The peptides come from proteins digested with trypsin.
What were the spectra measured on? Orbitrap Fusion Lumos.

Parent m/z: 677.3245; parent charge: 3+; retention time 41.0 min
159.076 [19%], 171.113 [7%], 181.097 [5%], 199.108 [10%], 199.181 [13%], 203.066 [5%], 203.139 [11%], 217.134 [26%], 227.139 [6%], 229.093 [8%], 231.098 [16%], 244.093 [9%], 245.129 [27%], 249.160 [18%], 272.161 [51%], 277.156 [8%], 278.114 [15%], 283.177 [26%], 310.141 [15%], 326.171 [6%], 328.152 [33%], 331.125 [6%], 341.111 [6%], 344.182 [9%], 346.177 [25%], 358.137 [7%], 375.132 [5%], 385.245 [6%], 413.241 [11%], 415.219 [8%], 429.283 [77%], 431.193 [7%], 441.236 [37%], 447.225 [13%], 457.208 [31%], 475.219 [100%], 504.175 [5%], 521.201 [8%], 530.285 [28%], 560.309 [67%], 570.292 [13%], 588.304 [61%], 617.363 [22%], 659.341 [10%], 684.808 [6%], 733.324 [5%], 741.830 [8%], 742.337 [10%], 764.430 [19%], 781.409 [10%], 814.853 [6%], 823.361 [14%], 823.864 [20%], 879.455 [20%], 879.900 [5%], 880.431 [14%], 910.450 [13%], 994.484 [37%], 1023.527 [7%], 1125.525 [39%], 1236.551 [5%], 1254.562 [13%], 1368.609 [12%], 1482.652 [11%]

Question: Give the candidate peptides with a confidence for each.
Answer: TGIIYNNEMDDFSTPGKK
ID confidence: 99%

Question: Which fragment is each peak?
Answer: {"159.076": "b2", "272.161": "b3", "283.177": "internal PGK", "358.137": "internal NNE", "375.132": "internal NEM", "385.245": "b4", "429.283": "y4", "521.201": "internal YNNE", "617.363": "y6", "684.808": "y12++", "741.830": "y13++", "742.337": "y13++ M+1", "764.430": "y7", "814.853": "y14-NH3++", "823.361": "y14++", "823.864": "y14++ M+1", "879.455": "y8", "879.900": "y15++", "994.484": "y9", "1125.525": "y10", "1236.551": "y11-H2O", "1254.562": "y11", "1368.609": "y12", "1482.652": "y13"}

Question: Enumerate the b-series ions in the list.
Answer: b2, b3 and b4.

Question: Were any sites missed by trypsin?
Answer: 1 left uncut: after K17.